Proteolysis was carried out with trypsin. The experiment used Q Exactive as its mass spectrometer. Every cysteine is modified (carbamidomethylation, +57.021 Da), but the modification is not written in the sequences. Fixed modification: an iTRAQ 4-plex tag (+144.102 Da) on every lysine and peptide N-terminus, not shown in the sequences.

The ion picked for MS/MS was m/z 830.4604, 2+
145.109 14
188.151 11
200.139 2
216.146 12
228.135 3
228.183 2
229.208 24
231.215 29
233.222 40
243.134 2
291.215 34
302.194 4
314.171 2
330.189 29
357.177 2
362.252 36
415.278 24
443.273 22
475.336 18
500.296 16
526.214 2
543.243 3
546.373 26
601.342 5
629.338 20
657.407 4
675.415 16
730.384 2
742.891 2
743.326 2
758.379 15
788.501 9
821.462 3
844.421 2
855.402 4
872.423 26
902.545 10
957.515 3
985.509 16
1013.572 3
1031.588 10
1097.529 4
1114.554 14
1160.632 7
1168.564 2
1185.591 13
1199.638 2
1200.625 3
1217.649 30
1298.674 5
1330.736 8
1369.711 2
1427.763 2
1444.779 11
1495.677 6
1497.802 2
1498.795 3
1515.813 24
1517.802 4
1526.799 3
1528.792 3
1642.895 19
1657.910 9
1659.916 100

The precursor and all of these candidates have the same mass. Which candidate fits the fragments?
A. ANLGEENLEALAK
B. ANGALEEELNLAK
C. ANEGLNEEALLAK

ANLGEENLEALAK (A). A count of matched b and y ions gives 24 for A, 10 for B and 15 for C.

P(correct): 99%
Ions assigned:
mz,ion
291.215,y1 +K
362.252,y2 +A
475.336,y3 +L
546.373,y4 +A
675.415,y5 +E
788.501,y6 +L
902.545,y7 +N
1031.588,y8 +E
1160.632,y9 +E
1217.649,y10 +G
1330.736,y11 +L
1444.779,y12 +N
216.146,b1 +A
330.189,b2 +N
443.273,b3 +L
500.296,b4 +G
629.338,b5 +E
758.379,b6 +E
872.423,b7 +N
985.509,b8 +L
1114.554,b9 +E
1185.591,b10 +A
1298.674,b11 +L
1369.711,b12 +A
657.407,y5-H2O
1013.572,y8-H2O
1199.638,y10-H2O
1200.625,y10-NH3
1427.763,y12-NH3
855.402,b7-NH3
1097.529,b9-NH3
1168.564,b10-NH3
188.151,a1
302.194,a2
415.278,a3
601.342,a5
730.384,a6
957.515,a8
821.462,parent-H2O 2+
1659.916,parent
200.139,int(NL-CO)
228.135,int(NL)
243.134,int(LE)
314.171,int(LEA)
357.177,int(ENL)
145.109,whole tag